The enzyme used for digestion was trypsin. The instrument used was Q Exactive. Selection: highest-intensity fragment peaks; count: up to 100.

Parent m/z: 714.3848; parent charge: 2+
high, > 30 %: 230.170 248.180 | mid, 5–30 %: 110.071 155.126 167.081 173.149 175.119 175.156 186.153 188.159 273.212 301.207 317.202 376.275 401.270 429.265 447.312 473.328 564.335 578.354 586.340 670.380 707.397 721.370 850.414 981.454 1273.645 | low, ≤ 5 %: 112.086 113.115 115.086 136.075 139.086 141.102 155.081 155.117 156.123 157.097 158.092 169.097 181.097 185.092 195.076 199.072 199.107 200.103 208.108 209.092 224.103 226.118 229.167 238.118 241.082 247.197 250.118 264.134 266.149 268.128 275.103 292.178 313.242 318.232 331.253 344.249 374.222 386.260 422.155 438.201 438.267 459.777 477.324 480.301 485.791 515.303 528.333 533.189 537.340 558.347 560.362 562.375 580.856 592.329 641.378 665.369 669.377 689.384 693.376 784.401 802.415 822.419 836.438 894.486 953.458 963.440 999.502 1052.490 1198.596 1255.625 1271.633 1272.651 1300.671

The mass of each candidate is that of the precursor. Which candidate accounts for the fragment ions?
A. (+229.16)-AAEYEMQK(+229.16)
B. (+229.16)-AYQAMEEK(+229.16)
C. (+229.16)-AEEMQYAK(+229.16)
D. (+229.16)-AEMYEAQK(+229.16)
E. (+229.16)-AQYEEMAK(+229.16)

Choose E, (+229.16)-AQYEEMAK(+229.16).

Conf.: 99%
Fragment matches: 136.075 [Imm-Y] | 230.170 [cleaved tag] | 273.212 [a1] | 301.207 [b1] | 376.275 [y1] | 401.270 [a2] | 422.155 [internal YEE] | 429.265 [b2] | 447.312 [y2] | 564.335 [a3] | 578.354 [y3] | 592.329 [b3] | 689.384 [y4-H2O] | 693.376 [a4] | 707.397 [y4] | 721.370 [b4] | 822.419 [a5] | 836.438 [y5] | 850.414 [b5] | 953.458 [a6] | 963.440 [b6-H2O] | 981.454 [b6] | 999.502 [y6] | 1052.490 [b7]